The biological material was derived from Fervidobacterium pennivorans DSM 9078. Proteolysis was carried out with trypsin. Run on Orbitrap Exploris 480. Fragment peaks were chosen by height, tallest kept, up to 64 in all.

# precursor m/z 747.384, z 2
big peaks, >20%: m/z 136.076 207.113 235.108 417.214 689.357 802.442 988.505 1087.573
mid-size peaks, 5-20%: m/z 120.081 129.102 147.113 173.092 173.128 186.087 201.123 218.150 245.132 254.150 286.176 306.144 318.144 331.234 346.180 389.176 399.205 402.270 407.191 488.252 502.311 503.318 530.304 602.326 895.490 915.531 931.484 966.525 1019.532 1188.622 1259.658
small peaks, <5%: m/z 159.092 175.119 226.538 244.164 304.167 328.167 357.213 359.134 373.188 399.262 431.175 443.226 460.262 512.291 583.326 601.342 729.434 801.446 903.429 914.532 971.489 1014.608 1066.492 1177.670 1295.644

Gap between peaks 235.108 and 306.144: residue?
Gap of 71.036 observed, consistent with residue mass 71.037 for alanine (A).

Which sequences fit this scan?
AYATVGEISNALRE
Probability correct: 0.99
Close rivals: n/a

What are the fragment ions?
- 602.326: y5
- 689.357: y6 +S
- 802.442: y7 +I
- 931.484: y8 +E
- 988.505: y9 +G
- 1087.573: y10 +V
- 1188.622: y11 +T
- 1259.658: y12 +A
- 235.108: b2 +AY
- 306.144: b3 +A
- 407.191: b4 +T
- 488.252: b5-H2O
- 207.113: a2
- 173.092: int. AT
- 173.128: int. TV-CO
- 186.087: int. NA
- 201.123: int. TV
- 136.076: imm(Y)

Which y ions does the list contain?
y5, y6, y7, y8, y9, y10, y11 and y12.

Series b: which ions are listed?
b2, b3 and b4.

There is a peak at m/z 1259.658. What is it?
The annotation at m/z 1259.658 is y12, which stands for the last 12 residues (ATVGEISNALRE), charge 1+.